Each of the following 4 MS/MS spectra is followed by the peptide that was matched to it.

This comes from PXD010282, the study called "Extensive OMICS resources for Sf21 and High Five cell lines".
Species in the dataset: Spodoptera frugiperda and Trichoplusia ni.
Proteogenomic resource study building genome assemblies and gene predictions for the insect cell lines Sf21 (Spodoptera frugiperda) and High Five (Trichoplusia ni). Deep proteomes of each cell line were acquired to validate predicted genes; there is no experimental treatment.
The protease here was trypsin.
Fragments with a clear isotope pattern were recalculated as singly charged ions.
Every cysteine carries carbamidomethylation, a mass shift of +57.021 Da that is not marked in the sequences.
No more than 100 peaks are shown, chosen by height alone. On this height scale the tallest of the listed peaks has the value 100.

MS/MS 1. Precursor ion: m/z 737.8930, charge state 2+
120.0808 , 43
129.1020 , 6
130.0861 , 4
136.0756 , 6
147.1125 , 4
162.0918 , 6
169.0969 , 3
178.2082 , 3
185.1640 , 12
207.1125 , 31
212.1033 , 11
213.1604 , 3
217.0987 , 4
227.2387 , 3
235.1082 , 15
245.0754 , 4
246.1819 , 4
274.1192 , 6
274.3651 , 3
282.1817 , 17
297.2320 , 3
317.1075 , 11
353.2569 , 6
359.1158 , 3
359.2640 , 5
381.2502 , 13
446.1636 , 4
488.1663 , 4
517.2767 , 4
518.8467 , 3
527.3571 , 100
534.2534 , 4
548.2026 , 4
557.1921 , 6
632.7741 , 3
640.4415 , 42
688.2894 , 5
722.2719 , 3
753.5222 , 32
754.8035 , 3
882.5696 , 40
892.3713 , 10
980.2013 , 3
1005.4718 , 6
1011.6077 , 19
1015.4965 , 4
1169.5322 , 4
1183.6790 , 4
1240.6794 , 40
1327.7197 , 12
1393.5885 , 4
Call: FSGGN(deam)EEILPALVK
Probability correct: 98%
PTMs: deamidation on N5
Error: -0.0 ppm
Peak identities: 147.1125 = y1; 246.1819 = y2; 359.2640 = y3; 527.3571 = y5; 640.4415 = y6; 753.5222 = y7; 882.5696 = y8; 1011.6077 = y9; 1183.6790 = y11; 1240.6794 = y12; 1327.7197 = y13; 235.1082 = b2; 722.2719 = b7; 129.1020 = y1-H2O; 130.0861 = y1-NH3; 217.0987 = b2-H2O; 274.1192 = b3-H2O; 446.1636 = b5-H2O; 207.1125 = a2; 169.0969 = int. PA; 185.1640 = int. LV-CO; 213.1604 = int. LV; 245.0754 = int. N(deam)E; 282.1817 = int. LPA; 317.1075 = int. SGGN(deam); 381.2502 = int. PALV; 120.0808 = Imm-F

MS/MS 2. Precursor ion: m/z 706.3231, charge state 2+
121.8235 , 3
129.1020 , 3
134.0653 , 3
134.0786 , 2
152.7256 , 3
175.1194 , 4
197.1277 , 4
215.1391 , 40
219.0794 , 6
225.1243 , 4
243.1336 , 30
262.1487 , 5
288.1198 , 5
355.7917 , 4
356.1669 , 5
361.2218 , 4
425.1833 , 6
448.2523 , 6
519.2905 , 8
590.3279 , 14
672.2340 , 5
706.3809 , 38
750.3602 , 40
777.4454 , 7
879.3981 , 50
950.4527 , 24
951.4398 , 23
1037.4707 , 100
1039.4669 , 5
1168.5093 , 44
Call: ELMSAECAASVSR isolated at M+1
Probability correct: 99%
PTMs: only the fixed ones
Peak identities: 175.1194 = y1; 262.1487 = y2; 361.2218 = y3; 448.2523 = y4; 519.2905 = y5; 590.3279 = y6; 750.3602 = y7; 879.3981 = y8; 1037.4707 = y10; 1168.5093 = y11; 243.1336 = b2; 225.1243 = b2-H2O; 356.1669 = b3-H2O; 215.1391 = a2; 219.0794 = int. MS; 288.1198 = int. SAE

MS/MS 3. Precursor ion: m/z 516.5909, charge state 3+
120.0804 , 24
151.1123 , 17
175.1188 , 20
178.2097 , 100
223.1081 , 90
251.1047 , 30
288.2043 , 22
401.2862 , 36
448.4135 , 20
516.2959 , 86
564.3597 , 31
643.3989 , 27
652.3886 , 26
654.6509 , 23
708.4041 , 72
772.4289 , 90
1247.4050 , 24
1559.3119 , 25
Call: SYLQTDMGSYLLR isolated at M+1
Probability correct: 99%
PTMs: none
Peak identities: 175.1188 = y1; 288.2043 = y2; 401.2862 = y3; 564.3597 = y4; 708.4041 = y6; 251.1047 = b2; 223.1081 = a2

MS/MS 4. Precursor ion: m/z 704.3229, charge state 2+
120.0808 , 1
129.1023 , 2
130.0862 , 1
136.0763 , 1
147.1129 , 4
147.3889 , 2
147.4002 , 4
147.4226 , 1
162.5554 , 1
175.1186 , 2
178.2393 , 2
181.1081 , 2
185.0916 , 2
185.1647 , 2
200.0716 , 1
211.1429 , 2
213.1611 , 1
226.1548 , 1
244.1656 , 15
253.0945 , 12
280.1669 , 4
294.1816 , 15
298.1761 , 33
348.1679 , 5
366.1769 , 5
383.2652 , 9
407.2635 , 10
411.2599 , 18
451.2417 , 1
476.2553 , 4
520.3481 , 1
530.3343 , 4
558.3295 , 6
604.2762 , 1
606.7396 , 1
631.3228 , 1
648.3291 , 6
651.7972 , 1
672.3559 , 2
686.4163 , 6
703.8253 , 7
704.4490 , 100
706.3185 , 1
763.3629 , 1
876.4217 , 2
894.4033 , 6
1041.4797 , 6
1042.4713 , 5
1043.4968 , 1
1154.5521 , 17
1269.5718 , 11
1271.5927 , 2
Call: HDLFMDSGESIR isolated at M+1
Probability correct: 99%
PTMs: none
Peak identities: 175.1186 = y1; 648.3291 = y6; 763.3629 = y7; 894.4033 = y8; 1041.4797 = y9; 1154.5521 = y10; 1269.5718 = y11; 253.0945 = b2; 366.1769 = b3; 348.1679 = b3-H2O; 703.8253 = p^2; 120.0808 = Imm-F